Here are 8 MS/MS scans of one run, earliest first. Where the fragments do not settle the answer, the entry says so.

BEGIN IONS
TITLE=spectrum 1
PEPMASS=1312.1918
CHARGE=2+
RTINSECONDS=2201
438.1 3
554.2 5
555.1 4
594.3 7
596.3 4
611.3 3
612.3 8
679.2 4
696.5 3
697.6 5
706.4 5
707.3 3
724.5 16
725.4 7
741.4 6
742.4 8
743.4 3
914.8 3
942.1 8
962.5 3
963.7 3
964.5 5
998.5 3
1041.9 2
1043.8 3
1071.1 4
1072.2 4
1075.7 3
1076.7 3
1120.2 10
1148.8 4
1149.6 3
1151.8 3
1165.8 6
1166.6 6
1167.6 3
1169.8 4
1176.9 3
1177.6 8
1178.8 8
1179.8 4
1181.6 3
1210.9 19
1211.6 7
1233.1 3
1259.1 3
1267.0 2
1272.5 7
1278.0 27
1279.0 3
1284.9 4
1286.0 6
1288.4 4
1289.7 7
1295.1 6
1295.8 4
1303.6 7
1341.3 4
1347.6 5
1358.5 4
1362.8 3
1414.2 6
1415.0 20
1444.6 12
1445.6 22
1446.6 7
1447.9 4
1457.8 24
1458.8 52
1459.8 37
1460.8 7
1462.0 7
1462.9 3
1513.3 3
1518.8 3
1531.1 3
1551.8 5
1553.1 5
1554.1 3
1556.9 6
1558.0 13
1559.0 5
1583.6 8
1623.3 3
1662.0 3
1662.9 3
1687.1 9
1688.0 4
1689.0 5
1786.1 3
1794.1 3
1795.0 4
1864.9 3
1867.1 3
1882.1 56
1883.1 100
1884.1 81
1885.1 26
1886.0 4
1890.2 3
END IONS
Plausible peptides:
* QSAVN(deam)AGIPVEVPALTLNNLC(cam)GSGLK: likely
Measured neutral mass: 2622.369 Da
Peak assignments: b6-H2O 554.2 | b7-H2O 611.3 | b7-NH3 612.3 | b8-H2O 724.5 | b8 742.4 | b8 isotope 743.4 | y9 962.5 | y10 1075.7 | b12 1166.6 | b12 isotope 1167.6 | y12 1289.7 | b15 1447.9 | y14 1457.8 | y15 1556.9 | b17 1662.0 | b17 isotope 1662.9 | y18 1882.1 | b19 1890.2

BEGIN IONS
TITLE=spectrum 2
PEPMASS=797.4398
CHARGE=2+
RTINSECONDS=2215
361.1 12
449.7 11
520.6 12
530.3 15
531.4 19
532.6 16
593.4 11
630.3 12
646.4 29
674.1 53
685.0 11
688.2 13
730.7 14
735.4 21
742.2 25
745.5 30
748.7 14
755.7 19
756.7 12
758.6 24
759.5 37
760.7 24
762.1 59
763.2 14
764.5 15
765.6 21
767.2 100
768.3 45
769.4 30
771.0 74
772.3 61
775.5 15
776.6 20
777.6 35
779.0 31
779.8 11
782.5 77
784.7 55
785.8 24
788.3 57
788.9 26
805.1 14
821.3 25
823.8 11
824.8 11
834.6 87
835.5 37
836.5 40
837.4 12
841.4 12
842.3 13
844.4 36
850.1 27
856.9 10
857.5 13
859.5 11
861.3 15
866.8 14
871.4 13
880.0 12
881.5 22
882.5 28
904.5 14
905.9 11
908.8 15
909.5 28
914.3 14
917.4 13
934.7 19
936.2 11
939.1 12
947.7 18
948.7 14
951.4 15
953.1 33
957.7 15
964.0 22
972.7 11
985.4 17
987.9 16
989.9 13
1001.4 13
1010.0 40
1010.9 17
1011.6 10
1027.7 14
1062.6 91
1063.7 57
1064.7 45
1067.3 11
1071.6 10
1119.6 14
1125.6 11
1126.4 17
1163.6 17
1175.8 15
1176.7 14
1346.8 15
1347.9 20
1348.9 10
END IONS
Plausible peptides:
* FVNGLDIGFVGDIVK at M+1: near certain
Modified residues: none; Elemental formula: C75H117N17O21; Cleavages seen: 9 of 14; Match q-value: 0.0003; Protein's organism: Eubacterium limosum; Measured neutral mass: 1592.865 Da (M+1 peak)
Peak assignments: b3 361.1 | b5 or y5 531.4 | y6 630.3 | b6 646.4 | y13++ 674.1 | b7 759.5 | b7 isotope 760.7 | y7 777.6 | p-H2O++ 788.3 | y8 834.6 | y8 isotope 835.5 | y9 947.7 | y10 or b10 1062.6 | b11 1119.6 | y11 1175.8 | y11 isotope 1176.7 | y13 1346.8 | b13 1347.9 | b13 isotope 1348.9

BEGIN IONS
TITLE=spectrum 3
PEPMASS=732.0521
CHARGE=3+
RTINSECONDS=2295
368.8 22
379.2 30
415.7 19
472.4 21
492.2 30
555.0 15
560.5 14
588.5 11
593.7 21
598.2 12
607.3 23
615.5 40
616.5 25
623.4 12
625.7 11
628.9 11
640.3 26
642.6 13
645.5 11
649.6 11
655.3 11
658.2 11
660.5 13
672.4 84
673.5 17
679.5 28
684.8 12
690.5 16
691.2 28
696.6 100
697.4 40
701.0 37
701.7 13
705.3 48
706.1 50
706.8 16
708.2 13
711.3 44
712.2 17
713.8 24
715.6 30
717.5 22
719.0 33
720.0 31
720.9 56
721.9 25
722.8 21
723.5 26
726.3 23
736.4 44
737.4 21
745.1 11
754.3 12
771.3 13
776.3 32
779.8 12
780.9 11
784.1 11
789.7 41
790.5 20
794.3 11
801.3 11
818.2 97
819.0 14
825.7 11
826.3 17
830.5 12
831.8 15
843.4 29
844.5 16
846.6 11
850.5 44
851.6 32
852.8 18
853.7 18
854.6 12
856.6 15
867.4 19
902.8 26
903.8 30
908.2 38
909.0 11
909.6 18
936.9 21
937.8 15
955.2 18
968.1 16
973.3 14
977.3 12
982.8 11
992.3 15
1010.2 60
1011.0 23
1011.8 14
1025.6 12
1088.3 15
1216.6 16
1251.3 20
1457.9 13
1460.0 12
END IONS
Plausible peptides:
* KLPYLPLEEEMNPFLGFR at M+1: near certain
Modified residues: none; Elemental formula: C104H157N23O27S; Cleavages seen: 8 of 17; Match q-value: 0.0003; Measured neutral mass: 2193.134 Da (M+1 peak)
Peak assignments: y3 379.2 | y4 492.2 | b5 615.5 | b11++ 672.4 | y11++ 684.8 | y6 736.4 | y6 isotope 737.4 | y13++ 789.7 | y14++ 846.6 | y7 850.5 | b15++ 908.2 | b17++ 1010.2

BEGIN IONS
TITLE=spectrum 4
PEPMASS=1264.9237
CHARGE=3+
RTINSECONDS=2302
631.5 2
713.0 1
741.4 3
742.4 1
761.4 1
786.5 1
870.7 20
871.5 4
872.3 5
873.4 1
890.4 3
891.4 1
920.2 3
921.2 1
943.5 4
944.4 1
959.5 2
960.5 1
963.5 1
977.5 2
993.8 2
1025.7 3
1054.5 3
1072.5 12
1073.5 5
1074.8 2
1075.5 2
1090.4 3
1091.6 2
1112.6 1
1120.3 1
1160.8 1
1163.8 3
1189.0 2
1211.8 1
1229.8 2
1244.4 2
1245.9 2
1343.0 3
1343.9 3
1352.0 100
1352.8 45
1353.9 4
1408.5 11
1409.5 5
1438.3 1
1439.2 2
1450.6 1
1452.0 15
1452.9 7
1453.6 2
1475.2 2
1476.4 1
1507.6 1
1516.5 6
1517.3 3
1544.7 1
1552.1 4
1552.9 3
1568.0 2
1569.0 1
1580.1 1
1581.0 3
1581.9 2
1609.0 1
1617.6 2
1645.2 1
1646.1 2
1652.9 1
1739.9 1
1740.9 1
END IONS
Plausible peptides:
* AADTEAMAESIPDNGGLYFVPAFTGLGAPHWNMNAR at M+1: likely
* AADTEAMAESIPDN(deam)GGLYFVPAFTGLGAPHWNMNAR: long shot
Measured neutral mass: 3791.749 Da (M+1 peak)
Peak assignments, assuming the first: y16++ 870.7 | b9-H2O 872.3 | b9-H2O isotope 873.4 | b9 890.4 | b9 isotope 891.4 | y17++ 920.2 | b10-H2O 959.5 | b10-H2O isotope 960.5 | y8 1025.7 | b11-H2O 1072.5 | b11-H2O isotope 1073.5 | b11 1090.4 | b11 isotope 1091.6 | y25++ 1352.0 | y26++ 1408.5 | y27++ 1452.0 | y28++ 1516.5 | y29++ 1552.1 | y30++ 1617.6

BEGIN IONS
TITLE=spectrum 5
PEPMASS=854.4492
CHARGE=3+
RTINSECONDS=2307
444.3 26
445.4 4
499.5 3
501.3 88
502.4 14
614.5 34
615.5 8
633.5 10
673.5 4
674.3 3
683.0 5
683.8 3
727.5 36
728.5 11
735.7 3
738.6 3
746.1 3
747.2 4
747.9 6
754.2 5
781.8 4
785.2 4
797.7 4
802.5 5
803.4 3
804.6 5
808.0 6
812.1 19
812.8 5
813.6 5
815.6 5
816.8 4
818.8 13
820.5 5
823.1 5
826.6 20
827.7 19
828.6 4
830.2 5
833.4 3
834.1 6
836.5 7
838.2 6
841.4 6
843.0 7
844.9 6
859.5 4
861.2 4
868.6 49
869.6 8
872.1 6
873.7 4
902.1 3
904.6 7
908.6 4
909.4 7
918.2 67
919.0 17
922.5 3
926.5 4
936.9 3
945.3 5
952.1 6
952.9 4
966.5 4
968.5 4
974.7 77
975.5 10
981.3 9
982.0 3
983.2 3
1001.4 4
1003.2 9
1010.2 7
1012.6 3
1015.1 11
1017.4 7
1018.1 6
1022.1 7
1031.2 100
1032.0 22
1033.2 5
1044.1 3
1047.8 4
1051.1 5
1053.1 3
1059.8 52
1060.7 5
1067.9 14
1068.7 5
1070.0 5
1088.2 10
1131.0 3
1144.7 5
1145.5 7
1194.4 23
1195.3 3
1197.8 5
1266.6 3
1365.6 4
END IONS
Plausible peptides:
* PGC(cam)IADSLDHAQVEELVILGGLVR: near certain
Modified residues: carbamidomethylation on C3; Elemental formula: C111H185N31O36S; Precursor error: -2.4 ppm; Cleavages seen: 11 of 23; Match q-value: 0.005; Measured neutral mass: 2560.326 Da
Peak assignments: y4 444.3 | y4 isotope 445.4 | y5 501.3 | y5 isotope 502.4 | y6 614.5 | y6 isotope 615.5 | b12++ 633.5 | y7 727.5 | y7 isotope 728.5 | b15++ 812.1 | y8 826.6 | b16++ 868.6 | b17++ 918.2 | y18++ or b18++ 974.7 | b19++ 1031.2 | b20++ 1059.8 | y20++ 1067.9 | b21++ 1088.2 | b23++ 1194.4 | y11 1197.8

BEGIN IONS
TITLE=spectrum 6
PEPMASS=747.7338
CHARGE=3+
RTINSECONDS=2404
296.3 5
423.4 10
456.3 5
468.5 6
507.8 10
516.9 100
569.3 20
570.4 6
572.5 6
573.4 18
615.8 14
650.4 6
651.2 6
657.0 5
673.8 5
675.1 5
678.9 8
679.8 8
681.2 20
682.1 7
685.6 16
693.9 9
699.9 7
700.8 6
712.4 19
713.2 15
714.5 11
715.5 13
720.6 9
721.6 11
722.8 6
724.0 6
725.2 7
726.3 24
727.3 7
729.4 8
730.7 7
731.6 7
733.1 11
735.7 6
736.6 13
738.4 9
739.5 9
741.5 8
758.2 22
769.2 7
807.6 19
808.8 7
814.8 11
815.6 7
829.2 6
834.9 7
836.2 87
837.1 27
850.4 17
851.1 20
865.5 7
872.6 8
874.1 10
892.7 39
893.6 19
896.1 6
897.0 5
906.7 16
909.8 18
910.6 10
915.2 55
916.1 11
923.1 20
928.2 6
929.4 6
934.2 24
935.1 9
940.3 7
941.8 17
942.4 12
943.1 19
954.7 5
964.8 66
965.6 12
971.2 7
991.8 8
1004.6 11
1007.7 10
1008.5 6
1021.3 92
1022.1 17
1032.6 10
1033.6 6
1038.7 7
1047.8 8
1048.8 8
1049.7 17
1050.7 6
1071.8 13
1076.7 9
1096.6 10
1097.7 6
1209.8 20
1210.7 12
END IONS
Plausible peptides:
* VTIVEALEQILPN(deam)EDKDVSK: likely
Measured neutral mass: 2240.180 Da
Peak assignments: b3-H2O 296.3 | y9++ 516.9 | y10++ 573.4 | y18+++ 681.2 | y12++ 693.9 | b7 726.3 | b7 isotope 727.3 | y13++ 758.2 | y14++ 814.8 | y15++ 850.4 | y16++ 915.2 | y17++ 964.8 | b18++ 1004.6 | y18++ 1021.3 | y9 1032.6 | y9 isotope 1033.6 | y19++ 1071.8 | b10 1096.6 | b10 isotope 1097.7 | b11 1209.8 | b11 isotope 1210.7

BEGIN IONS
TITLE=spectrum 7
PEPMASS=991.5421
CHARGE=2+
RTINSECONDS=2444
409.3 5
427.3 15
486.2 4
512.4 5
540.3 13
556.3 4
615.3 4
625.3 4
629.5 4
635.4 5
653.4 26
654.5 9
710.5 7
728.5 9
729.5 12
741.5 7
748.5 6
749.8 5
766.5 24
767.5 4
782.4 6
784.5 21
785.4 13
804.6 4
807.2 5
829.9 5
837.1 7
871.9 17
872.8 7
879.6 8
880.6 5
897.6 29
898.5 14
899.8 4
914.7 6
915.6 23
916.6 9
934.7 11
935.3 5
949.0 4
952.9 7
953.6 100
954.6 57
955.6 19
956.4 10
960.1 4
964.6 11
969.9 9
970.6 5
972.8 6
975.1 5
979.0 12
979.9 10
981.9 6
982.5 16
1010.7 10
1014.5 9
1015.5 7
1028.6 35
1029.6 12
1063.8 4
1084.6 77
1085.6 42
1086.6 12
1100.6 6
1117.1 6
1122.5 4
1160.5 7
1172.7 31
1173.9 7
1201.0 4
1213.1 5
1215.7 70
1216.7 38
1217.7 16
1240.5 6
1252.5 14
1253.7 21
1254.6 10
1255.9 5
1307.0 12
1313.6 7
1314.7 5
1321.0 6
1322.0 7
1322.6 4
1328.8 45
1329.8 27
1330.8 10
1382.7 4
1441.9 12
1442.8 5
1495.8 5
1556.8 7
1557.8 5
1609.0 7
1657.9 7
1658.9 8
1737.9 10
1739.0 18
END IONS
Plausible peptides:
* IPLTDILMMPDAAILEPK at M+1: near certain
Modified residues: none; Elemental formula: C90H153N19O26S2; Cleavages seen: 13 of 17; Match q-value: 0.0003; Measured neutral mass: 1981.070 Da (M+1 peak)
Peak assignments: y4 486.2 | a5 512.4 | b5 540.3 | b6-H2O 635.4 | b6 653.4 | b6 isotope 654.5 | y7 741.5 | b7-H2O 748.5 | b7 766.5 | b7 isotope 767.5 | b8-H2O 879.6 | b8 897.6 | b8 isotope 898.5 | y17++ 934.7 | y9 953.6 | y9 isotope 954.6 | b9 1028.6 | b9 isotope 1029.6 | y10 1084.6 | y10 isotope 1085.6 | y11 1215.7 | y11 isotope 1216.7 | y12 1328.8 | y12 isotope 1329.8 | b13 1382.7 | y13 1441.9 | y13 isotope 1442.8 | b14 1495.8 | y14 1556.8 | y14 isotope 1557.8 | b15 1609.0 | y15 1657.9 | y15 isotope 1658.9 | b16 1737.9

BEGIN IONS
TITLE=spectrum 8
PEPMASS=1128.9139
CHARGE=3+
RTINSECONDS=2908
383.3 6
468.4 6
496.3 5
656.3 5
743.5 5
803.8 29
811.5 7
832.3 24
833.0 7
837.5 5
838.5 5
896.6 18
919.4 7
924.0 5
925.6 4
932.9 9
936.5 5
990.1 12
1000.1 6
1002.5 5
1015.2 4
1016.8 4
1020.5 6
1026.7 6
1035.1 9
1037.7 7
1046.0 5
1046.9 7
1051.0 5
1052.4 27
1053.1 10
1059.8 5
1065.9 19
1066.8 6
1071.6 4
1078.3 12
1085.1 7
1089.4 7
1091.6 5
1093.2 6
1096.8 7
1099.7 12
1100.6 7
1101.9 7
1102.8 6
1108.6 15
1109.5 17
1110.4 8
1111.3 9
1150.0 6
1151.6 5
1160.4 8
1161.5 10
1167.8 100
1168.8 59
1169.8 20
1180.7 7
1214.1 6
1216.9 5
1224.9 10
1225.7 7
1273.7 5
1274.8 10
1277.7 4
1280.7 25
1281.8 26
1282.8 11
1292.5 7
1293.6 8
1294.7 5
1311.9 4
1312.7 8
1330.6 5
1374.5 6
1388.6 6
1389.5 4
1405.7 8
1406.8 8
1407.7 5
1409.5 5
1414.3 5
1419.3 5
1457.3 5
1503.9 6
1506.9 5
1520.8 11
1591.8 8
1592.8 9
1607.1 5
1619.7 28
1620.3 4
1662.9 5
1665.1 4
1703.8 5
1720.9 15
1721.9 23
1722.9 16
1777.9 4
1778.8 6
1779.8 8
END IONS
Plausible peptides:
* DFAENEMVEN(deam)LLDAEGPEVLPITLIDGVLVK at M+1: toss-up
* DFAENEMVENLLDAEGPEVLPITLIDGVLVK at M+2: long shot
* DFAEN(deam)EMVENLLDAEGPEVLPITLIDGVLVK at M+1: long shot
Measured neutral mass: 3383.720 Da (M+1 peak)
Peak assignments, assuming the first: y7 743.5 | y15++ 803.8 | y16++ 832.3 | b7 837.5 | y17++ 896.6 | b8 936.5 | b19++ 1052.4 | y22++ 1160.4 | y11 1167.8 | y11 isotope 1168.8 | b22++ 1214.1 | y23++ 1224.9 | y12 1280.7 | b11 1293.6 | b11 isotope 1294.7 | b12-H2O 1388.6 | b12-H2O isotope 1389.5 | b12 1406.8 | b12 isotope 1407.7 | b14 1592.8 | b30++ 1619.7 | b15-H2O 1703.8 | b15 1721.9 | b15 isotope 1722.9 | b16 1778.8 | b16 isotope 1779.8

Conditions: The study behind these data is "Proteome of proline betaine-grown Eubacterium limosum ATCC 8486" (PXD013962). Source organism: Eubacterium limosum. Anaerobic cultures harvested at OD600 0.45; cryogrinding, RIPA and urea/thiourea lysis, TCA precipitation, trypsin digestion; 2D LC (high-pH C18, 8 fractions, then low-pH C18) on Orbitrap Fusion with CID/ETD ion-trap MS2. Conditions of this sample: strain: ATCC 8486; material: cells; medium: defined medium with 50 mM proline betaine; treatment: growth substrate proline betaine. Cleavage enzyme: trypsin. The mass spectrometer was Orbitrap Fusion. Fragment tolerance: 0.5 m/z.